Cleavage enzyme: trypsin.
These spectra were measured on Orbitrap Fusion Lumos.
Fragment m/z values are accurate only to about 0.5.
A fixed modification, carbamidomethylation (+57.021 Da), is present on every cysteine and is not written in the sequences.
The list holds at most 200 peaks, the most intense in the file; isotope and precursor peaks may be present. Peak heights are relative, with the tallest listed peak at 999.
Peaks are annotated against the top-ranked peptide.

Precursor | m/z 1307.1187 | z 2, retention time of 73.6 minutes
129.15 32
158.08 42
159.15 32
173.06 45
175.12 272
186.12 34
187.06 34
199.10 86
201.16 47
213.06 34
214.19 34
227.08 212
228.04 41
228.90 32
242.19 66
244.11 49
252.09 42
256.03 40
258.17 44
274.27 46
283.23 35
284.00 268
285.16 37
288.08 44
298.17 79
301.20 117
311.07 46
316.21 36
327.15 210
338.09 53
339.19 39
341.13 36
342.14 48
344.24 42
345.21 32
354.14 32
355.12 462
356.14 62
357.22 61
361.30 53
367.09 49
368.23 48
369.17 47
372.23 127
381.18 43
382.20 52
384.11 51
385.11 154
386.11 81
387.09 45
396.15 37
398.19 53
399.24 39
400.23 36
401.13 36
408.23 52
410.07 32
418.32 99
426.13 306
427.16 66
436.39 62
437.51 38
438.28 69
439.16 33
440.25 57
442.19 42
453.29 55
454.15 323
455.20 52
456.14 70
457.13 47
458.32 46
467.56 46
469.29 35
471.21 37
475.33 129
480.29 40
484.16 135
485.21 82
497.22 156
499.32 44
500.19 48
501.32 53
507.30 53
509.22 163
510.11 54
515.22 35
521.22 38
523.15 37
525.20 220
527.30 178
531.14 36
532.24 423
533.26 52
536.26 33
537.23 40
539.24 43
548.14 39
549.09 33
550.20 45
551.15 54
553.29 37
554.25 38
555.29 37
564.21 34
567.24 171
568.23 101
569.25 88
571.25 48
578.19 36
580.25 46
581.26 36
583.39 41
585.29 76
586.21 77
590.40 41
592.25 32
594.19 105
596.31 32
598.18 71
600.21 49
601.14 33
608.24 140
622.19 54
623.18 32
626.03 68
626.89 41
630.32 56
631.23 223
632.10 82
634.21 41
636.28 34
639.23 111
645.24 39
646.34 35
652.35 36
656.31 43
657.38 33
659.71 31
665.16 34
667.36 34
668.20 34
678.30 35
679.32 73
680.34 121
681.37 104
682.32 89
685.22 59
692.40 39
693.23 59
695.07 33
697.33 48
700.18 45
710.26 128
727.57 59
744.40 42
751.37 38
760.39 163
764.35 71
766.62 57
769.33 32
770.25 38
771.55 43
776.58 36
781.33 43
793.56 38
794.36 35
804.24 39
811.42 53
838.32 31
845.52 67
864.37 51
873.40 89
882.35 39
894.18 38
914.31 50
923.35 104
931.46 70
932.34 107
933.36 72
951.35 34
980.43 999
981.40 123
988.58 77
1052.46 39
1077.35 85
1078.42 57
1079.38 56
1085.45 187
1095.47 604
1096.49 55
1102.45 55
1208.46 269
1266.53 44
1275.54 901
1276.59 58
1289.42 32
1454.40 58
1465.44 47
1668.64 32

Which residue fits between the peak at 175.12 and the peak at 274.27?
The residue matching the gap of 99.15 is valine (V), residue mass 99.07.

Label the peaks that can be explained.
  158.08 y(1)-NH3
  173.06 b(2)
  175.12 y(1)
  242.19 a(3)
  252.09 b(3)-H2O
  274.27 y(2)
  361.30 y(3)
  381.18 b(4)-H2O
  418.32 y(4)
  438.28 b(5)-H2O
  456.14 b(5)
  475.33 y(5)
  499.32 a(6)
  509.22 b(6)-H2O
  510.11 b(6)-H2O iso1
  515.22 y(6)-NH3
  527.30 b(6)
  532.24 y(6)
  533.26 y(6) iso1
  608.24 b(7)-H2O
  631.23 y(7)
  632.10 y(7) iso1
  679.32 b(8)-H2O
  680.34 b(8)-NH3
  697.33 b(8)
  760.39 y(8)
  811.42 b(9)
  864.37 b(10)-H2O
  882.35 b(10)
  923.35 y(9)
  980.43 y(10)
  981.40 y(10) iso1

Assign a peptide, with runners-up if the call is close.
TAPEGAVANAYDM[Oxidation]VINGYEVGGGSVR - 99%

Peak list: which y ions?
y1, y2, y3, y4, y5, y6, y7, y8, y9 and y10.

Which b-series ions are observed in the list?
b2, b5, b6, b8, b9 and b10.

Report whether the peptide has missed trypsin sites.
There are none.

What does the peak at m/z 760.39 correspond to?
m/z 760.39, ion y(8), the last 8 residues (EVGGGSVR), charge 1+.